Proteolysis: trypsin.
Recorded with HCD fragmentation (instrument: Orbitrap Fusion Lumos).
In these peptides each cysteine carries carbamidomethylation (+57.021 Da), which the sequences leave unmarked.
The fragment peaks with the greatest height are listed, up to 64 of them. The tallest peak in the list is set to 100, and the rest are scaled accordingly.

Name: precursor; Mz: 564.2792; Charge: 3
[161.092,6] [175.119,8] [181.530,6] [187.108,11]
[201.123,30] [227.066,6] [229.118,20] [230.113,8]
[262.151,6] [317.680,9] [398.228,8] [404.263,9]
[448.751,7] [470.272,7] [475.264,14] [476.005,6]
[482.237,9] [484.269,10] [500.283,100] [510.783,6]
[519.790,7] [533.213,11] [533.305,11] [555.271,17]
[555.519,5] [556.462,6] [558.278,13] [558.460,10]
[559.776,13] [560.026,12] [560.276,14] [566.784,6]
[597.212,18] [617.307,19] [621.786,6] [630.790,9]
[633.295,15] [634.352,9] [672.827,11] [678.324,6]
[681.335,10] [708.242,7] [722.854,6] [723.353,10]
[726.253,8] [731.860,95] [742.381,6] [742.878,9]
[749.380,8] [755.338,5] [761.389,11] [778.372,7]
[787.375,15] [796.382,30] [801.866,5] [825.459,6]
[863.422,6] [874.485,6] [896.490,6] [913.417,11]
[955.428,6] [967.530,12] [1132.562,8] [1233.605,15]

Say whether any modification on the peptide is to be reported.
No, there is none to report.

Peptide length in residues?
14 residues.

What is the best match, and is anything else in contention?
VETQTEELKQNESR (0.99)

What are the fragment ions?
y(12)²⁺ 731.860, y(13)²⁺ 796.382, a(2) 201.123, b(2) 229.118, y(10)²⁺ 617.307, y(5) 633.295, y(10) 1233.605, y(13)-H2O²⁺ 787.375, parent-H2O³⁺ 558.278, y(6) 761.389, y(11)-NH3²⁺ 672.827, b(8)-NH3 913.417, y(11)²⁺ 681.335, y(12)-NH3²⁺ 723.353, y(1) 175.119, y(9) 1132.562, internal TQ 230.113, y(2) 262.151, y(9)²⁺ 566.784, y(12)-H2O²⁺ 722.854

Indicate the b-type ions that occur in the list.
b2.